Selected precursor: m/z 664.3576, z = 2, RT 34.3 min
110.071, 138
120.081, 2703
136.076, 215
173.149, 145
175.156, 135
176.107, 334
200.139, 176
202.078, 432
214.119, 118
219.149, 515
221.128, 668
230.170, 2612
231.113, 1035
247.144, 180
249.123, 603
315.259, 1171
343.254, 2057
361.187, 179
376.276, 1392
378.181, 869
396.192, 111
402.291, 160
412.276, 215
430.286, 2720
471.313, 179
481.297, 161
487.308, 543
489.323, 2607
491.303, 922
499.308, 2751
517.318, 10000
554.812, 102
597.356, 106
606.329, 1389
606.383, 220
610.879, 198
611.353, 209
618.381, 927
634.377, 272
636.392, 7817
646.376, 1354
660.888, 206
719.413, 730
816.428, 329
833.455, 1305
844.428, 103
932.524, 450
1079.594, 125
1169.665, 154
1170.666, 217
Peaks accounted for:
immonium F 120.081
a2+ 221.128
cleaved tag 230.170
b2-H2O+ 231.113
b2+ 249.123
int(FVN) 361.187
y1+ 376.276
b3-H2O+ 378.181
b3+ 396.192
y2+ 491.303
y3+ 606.329
y4+ 719.413
y5-NH3+ 816.428
y5+ 833.455
y6+ 932.524
y7+ 1079.594
Shortlist:
1. FTFVNLDDK(tmt), probability 0.99
Modified residues: a TMT 6/10/11-plex tag on K9; Molecular formula: C59[13C]4H95N12[15N]O18; Calculated mass: 1326.7023 Da; Matched intensity: 30%; Bond coverage: 7 of 8; Order not fixed by the main ion series: F1-T2

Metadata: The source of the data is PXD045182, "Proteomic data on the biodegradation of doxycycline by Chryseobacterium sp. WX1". Sample from Chryseobacterium sp. P567. Recorded for this sample: strain: WX1; material: cells; time: 24 h; medium: doxycycline degradation medium. The proteins underwent trypsin digestion. MS2 spectra: HCD, acquired on Orbitrap Exploris 480.